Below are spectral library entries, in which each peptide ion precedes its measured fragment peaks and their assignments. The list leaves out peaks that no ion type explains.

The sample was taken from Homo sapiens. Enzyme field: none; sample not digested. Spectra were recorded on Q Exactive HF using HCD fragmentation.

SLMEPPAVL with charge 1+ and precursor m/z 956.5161
(70.066,81) [imm(P)]
(72.081,27) [imm(V)]
(84.045,21) [imm(E-H2O)]
(86.097,85) [imm(L/I)]
(104.053,55) [imm(M)]
(141.102,16) [int PA-CO]
(169.097,25) [int PA]
(171.113,19) [int AV]
(173.129,18) [a2]
(195.113,31) [int PP]
(201.124,66) [b2]
(261.090,52) [int ME]
(266.150,110) [int PPA]
(268.166,44) [int PAV]
(332.163,36) [b3]
(358.143,39) [int MEP]
(365.219,187) [int PPAV]
(399.261,62) [y4]
(461.204,19) [b4]
(496.314,999) [y5]
(825.414,47) [b8]
Confidence: strong, 95%

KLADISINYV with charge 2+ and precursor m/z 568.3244
(84.081,173) [imm(K-NH3)]
(86.097,398) [imm(L/I)]
(87.056,97) [imm(N)]
(118.087,196) [y1]
(136.076,999) [imm(Y)]
(173.129,51) [int IS-CO]
(187.072,11) [int AD]
(201.123,47) [int IS]
(228.135,39) [int IN]
(229.119,14) [int DI]
(242.187,11) [b2]
(250.119,104) [int NY-CO]
(278.113,53) [int NY]
(281.150,172) [y2]
(295.213,11) [b3-H2O]
(300.157,23) [int LAD]
(305.682,19) [b6-H2O++]
(313.223,28) [b3]
(315.167,33) [int SIN]
(362.224,10) [b7-H2O++]
(378.166,25) [y3-NH3]
(387.189,21) [int ADIS]
(410.240,29) [b4-H2O]
(413.240,14) [int LADI]
(428.251,63) [b4]
(478.229,11) [int SINY]
(513.340,40) [a5]
(541.335,85) [b5]
(600.375,13) [a6]
(610.356,75) [b6-H2O]
(628.368,127) [b6]
(713.458,13) [a7]
(723.439,25) [b7-H2O]
(741.451,92) [b7]
(827.500,12) [a8]
(837.484,13) [b8-H2O]
(838.469,34) [b8-NH3]
(855.494,168) [b8]
(1018.555,20) [b9]
Confidence: very strong, 99%

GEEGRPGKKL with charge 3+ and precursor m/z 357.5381
(84.045,181) [imm(E-H2O)]
(84.081,294) [imm(K-NH3)]
(86.097,333) [imm(L/I)]
(101.108,26) [imm(K)]
(102.055,333) [imm(E)]
(112.087,36) [imm(R-NH3)]
(132.102,85) [y1]
(159.077,999) [a2]
(187.072,470) [b2]
(243.171,46) [y2-NH3]
(260.197,188) [y2]
(271.687,42) [y5++]
(283.177,105) [int PGK]
(298.103,13) [b3-H2O]
(325.162,35) [int EGR-H2O]
(343.173,90) [int EGR]
(349.737,16) [y6++]
(369.738,17) [y7-NH3++]
(378.248,268) [y7++]
(411.272,27) [int PGKK]
(433.764,251) [y8-H2O++]
(442.770,466) [y8++]
(498.286,78) [y9-H2O++]
(507.291,18) [y9++]
(542.367,59) [y5]
Confidence: very strong, 99%

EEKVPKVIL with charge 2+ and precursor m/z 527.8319
(84.045,95) [imm(E-H2O)]
(84.081,464) [imm(K-NH3)]
(86.097,999) [imm(L/I)]
(102.055,108) [a1]
(132.102,184) [y1]
(231.098,97) [a2]
(241.082,42) [b2-H2O]
(245.186,216) [y2]
(259.093,32) [b2]
(325.224,109) [int KVP]
(369.177,51) [b3-H2O]
(387.189,35) [b3]
(396.734,101) [b7-H2O++]
(398.787,30) [y7++]
(424.293,25) [int VPKV]
(438.308,92) [int PKVI]
(453.276,83) [b8-H2O++]
(462.282,22) [b8++]
(468.246,195) [b4-H2O]
(486.257,101) [b4]
(518.824,103) [precursor-H2O++]
(569.403,175) [y5]
(668.471,30) [y6]
(693.389,31) [b6-H2O]
(792.463,98) [b7-H2O]
(796.566,32) [y7]
(810.472,43) [b7]
Confidence: very strong, 99%